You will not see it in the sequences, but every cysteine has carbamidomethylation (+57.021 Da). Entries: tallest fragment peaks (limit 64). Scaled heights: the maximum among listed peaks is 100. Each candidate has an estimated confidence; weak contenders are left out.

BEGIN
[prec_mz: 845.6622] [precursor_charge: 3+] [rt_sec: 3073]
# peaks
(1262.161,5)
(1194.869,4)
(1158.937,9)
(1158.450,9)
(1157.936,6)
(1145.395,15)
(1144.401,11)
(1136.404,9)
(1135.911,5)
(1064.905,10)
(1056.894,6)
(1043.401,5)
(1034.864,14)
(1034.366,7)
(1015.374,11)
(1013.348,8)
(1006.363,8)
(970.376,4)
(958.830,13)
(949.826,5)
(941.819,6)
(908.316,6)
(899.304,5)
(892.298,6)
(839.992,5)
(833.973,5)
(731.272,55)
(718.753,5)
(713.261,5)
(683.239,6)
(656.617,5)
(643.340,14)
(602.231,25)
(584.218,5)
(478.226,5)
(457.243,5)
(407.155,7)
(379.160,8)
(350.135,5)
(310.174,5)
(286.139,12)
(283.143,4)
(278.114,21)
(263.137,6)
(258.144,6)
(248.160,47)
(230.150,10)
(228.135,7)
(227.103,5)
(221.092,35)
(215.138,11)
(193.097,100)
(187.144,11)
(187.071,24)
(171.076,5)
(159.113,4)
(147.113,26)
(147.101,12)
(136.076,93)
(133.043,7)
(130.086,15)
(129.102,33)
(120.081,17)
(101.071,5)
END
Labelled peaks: imm. Q 101.071 | imm. F 120.081 | y1-H2O 129.102 | y1-NH3 130.086 | imm. C(cam) 133.043 | imm. Y 136.076 | y1 147.113 | internal GE 187.071 | internal LT-CO 187.144 | a2 193.097 | internal LT 215.138 | b2 221.092 | y2-H2O 230.150 | y2 248.160 | b3 278.114 | internal GEV 286.139 | internal YGE 350.135 | a4 379.160 | b4 407.155 | precursor-NH3+++ 839.992 | y15-H2O++ 899.304 | y15++ 908.316 | y16-H2O++ 949.826 | y16++ 958.830 | y17-H2O++ 1006.363 | y17++ 1015.374 | y18++ 1064.905 | y20++ 1157.936
Best hit: GYGEVLTTCCGEAEAQTCFDTK plus a calcium ion in place of two protons (+37.947 Da), site not determined (prob. 0.40)
Neutral mass: 2533.965 Da

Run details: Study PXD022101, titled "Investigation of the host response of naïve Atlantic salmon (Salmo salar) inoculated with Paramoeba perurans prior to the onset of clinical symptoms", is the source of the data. This sample is of Salmo salar origin. Naive Atlantic salmon were challenged with the amoeba Paramoeba perurans, the cause of amoebic gill disease, and gill and serum were sampled from unchallenged controls and at 2, 3, 4, 7, 9, 11 and 14 days post-inoculation (four fish per timepoint). Label-free proteomics compared each timepoint with naive controls to characterise the early host immune response. This deposit holds serum runs only. Conditions of this sample: material: blood serum. Proteolysis: trypsin. MS2 spectra: HCD, acquired on Q Exactive.